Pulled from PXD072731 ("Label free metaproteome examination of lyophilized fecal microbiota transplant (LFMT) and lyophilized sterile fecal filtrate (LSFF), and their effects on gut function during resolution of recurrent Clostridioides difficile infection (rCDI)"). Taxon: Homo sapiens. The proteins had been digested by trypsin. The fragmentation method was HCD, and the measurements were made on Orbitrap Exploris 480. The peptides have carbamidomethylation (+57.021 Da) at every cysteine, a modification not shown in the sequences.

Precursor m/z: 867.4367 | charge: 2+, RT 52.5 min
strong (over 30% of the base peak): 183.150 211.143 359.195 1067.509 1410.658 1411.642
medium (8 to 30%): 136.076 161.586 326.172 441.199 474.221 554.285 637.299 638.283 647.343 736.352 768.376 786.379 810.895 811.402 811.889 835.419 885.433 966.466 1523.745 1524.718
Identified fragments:
359.195 y3 +PDK
474.221 y4 +D
736.352 y6 +VY
835.419 y7 +V
966.466 y8 +M
1067.509 y9 +T
1410.658 y12 +DDL
1523.745 y13 +I
810.895 y14^2 +P
211.143 b2 +IP
554.285 b5 +IDD
183.150 a2
326.172 int. PID
441.199 int. PIDD
136.076 immonium Y
811.402 y14^2 M+1
Suggested sequence: IPIDDLTMVVYDPDK
Posterior probability: 0.99
Molecular formula: C78H124N16O26S
Calculated monoisotopic mass: 1732.8593 Da
Error: -0.3 ppm
Bonds covered: 10 of 14
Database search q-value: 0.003
Taxon: Homo sapiens
Precursor neutral mass: 1732.859 Da
Order taken from the database: V10-Y11, P13-K15